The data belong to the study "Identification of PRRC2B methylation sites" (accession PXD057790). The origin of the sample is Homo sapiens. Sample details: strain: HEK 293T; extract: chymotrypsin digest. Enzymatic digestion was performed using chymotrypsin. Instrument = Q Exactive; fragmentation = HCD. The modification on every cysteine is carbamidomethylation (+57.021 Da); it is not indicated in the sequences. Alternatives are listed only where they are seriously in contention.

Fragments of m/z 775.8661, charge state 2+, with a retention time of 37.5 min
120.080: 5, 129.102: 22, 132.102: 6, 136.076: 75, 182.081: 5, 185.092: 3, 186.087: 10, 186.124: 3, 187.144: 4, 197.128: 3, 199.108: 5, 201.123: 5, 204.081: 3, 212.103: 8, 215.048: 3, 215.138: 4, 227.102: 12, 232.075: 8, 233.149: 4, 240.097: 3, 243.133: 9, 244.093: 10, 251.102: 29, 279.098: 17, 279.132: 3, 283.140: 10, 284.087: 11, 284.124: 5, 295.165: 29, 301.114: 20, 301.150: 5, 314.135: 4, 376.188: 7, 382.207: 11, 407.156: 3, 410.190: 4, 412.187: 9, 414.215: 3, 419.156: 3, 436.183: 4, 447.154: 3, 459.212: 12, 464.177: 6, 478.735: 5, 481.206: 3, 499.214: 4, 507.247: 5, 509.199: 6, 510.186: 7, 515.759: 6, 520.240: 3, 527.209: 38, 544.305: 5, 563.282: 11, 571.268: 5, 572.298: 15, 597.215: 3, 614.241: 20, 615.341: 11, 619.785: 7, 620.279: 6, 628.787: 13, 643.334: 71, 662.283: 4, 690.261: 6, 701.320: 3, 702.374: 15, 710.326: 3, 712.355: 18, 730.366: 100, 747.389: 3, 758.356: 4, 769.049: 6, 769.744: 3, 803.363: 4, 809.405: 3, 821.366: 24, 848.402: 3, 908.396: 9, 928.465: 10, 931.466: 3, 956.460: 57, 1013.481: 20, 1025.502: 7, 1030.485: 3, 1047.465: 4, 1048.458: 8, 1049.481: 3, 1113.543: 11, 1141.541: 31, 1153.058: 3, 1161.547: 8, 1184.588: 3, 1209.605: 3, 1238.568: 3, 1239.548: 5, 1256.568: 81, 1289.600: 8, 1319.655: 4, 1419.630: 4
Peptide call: ACARIASPEGQDYL, probability 0.99
Cleavages seen: 11 of 13
From protein: RNA-splicing ligase RtcB homolog (RTCB, Q9Y3I0)
Protein's organism: Homo sapiens
Precursor neutral mass: 1549.718 Da
Order taken from the database: A1-C2, A3-R4
Matched peaks:
y1 132.102
y2 295.165
y3 410.190
y7 821.366
y8 908.396
y12 1319.655
b2 232.075
b4 459.212
b5 572.298
b6 643.334
b7 730.366
b8++ 414.215
b9 956.460
b9++ 478.735
b10 1013.481
b10++ 507.247
b11 1141.541
b11++ 571.268
b12 1256.568
b12++ 628.787
b13 1419.630
y4-H2O 520.240
y7-H2O 803.363
b7-H2O 712.355
b8-H2O 809.405
b12-H2O 1238.568
b12-NH3 1239.548
b12-H2O++ 619.785
b12-NH3++ 620.279
b13-H2O++ 701.320
a2 204.081
a5 544.305
a6 615.341
a7 702.374
a9 928.465
a11 1113.543
int(SP) 185.092
int(GQ) 186.087
int(PE-CO) 199.108
int(PE) 227.102
int(QD) 244.093
int(DY-CO) 251.102
int(DY) 279.098
int(PEG) 284.124
int(GQD) 301.114
int(SPE) 314.135
int(QDY) 407.156
int(GQDY) 464.177
int(PEGQD) 527.209
Y immonium 136.076